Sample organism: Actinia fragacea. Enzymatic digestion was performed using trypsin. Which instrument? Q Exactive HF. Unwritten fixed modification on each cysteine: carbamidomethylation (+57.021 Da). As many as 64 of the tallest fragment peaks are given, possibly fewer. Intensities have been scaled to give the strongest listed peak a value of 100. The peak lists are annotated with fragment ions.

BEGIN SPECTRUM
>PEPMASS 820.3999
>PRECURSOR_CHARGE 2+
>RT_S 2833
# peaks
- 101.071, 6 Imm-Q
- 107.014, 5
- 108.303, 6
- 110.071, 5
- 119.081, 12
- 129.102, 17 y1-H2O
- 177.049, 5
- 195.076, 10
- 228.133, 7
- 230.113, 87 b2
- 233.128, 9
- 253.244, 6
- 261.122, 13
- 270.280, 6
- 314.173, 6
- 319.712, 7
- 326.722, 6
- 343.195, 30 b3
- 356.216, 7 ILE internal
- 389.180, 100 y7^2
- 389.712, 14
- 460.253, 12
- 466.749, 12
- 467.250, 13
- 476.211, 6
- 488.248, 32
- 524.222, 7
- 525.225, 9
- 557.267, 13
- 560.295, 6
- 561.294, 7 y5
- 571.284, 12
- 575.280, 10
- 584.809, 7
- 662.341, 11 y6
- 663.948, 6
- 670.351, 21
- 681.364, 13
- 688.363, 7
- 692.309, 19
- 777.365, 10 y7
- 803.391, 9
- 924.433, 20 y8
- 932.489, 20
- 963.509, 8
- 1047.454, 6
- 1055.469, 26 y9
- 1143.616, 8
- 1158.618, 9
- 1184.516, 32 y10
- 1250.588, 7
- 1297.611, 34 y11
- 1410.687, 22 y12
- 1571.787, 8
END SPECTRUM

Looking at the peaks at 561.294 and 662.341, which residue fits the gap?
With a residue mass of 101.048, threonine (T) matches the gap of 101.047.

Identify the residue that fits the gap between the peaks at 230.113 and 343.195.
Between the peaks lies a gap of 113.082, matching leucine or isoleucine (L/I), for which the residue mass is 113.084.

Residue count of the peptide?
Residue count: 14.

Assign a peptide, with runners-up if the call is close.
TQILEMFDTNKDGK
ID confidence: 99%

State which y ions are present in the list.
y5, y6, y7, y8, y9, y10, y11 and y12.

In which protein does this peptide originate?
Calbindin-32-like isoform X1 (LOC116306424, A0A6P8J2P9, Actinia tenebrosa), residues 243 to 256.